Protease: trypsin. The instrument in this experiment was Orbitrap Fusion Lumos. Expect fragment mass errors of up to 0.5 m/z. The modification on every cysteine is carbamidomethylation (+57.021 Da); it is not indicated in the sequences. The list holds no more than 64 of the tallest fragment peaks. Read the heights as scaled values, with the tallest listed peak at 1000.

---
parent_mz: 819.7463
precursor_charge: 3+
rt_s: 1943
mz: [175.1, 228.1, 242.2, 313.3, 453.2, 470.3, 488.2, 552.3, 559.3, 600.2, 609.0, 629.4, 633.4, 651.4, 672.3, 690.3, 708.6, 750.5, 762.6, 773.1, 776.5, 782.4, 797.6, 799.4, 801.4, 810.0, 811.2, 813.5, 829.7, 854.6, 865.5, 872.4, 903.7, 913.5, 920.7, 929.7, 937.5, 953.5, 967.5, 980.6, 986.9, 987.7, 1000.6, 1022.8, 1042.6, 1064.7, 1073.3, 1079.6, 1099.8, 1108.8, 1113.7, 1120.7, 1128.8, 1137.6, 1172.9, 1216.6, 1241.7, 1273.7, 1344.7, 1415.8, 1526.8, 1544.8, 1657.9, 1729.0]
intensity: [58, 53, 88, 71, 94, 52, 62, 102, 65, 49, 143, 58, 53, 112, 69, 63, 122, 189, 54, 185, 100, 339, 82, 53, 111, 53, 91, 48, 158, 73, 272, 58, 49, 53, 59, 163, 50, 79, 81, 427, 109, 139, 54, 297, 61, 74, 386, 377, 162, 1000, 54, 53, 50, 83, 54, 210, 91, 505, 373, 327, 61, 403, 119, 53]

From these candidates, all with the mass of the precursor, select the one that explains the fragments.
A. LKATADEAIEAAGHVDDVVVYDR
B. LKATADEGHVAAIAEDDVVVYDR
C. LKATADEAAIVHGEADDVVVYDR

Answer: A

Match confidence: 99%
Fragment assignments: 1108.8: y21^2, 1273.7: y11, 980.6: y8, 1544.8: y14, 1073.3: y20^2, 1079.6: y9, 1344.7: y12, 782.4: y22^3 or b8-H2O, 1415.8: y13, 1022.8: y19^2, 865.5: y7, 1216.6: y10, 750.5: y6, 773.1: y14^2, 929.7: y17^2, 1099.8: y21-H2O^2, 829.7: y15^2, 609.0: y10^2, 708.6: y13^2, 1657.9: y15, 651.4: y5, 986.9: y18^2, 552.3: y4, 776.5: y22-H2O^3 or y22-NH3^3, 453.2: y3, 1241.7: b13, 242.2: b2, 953.5: b19^2, 854.6: b17^2, 313.3: b3, 1042.6: b10, 1526.8: y14-H2O, 920.7: y17-H2O^2, 175.1: y1, 1113.7: b11, 1172.9: y22^2, 1729.0: y16, 913.5: b9, 633.4: y5-H2O